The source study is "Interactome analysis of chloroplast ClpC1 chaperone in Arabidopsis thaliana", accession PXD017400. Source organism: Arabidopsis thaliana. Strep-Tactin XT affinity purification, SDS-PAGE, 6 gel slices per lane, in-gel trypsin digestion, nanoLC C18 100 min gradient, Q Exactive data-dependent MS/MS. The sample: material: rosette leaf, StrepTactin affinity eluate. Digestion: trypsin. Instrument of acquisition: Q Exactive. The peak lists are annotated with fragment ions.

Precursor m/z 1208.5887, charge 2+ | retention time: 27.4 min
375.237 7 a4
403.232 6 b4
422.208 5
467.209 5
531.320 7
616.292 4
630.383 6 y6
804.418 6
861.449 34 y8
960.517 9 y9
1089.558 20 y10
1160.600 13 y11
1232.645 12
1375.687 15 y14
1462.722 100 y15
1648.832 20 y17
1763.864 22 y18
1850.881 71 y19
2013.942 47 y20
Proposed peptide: FGVVYSDSVSGSAAEVGC[Propionamide]VGEVVK, 0.75 / other, 0.25